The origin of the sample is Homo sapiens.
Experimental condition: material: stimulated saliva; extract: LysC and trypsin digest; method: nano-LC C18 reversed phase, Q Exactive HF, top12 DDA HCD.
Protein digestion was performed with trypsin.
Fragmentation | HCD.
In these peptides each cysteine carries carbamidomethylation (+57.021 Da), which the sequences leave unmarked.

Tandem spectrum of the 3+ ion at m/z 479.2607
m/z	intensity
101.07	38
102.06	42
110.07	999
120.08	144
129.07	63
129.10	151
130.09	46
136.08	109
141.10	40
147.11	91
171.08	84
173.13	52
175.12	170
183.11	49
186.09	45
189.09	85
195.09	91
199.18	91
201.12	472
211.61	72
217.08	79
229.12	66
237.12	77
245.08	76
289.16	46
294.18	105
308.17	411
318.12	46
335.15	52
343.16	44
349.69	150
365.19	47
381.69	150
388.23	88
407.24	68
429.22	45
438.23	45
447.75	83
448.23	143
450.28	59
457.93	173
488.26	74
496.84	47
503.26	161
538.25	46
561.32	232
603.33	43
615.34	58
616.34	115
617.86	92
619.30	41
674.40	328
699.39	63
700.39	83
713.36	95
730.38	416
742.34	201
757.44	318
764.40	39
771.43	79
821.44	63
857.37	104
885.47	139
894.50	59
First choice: HGVLAHM[Oxidation]LLICR
Certainty: 99%
Could also be: n/a
Calculated mass: 1434.7588 Da
Precursor mass error: +1.0 ppm
Order taken from the database: H1-G2, V3-L4, A5-H6
Identified fragments:
ion	m/z
immonium H	110.07
y1+	175.12
b2+	195.09
b6++	308.17
y2-NH3+	318.12
y2+	335.15
b7++	381.69
b4+	407.24
b8-H2O++	429.22
b8++	438.23
y3+	448.23
parent-CH4SO+++	457.93
y4+	561.32
b6+	615.34
y5+	674.40
y6-CH4SO+	757.44
y6+	821.44
y7-CH4SO+	894.50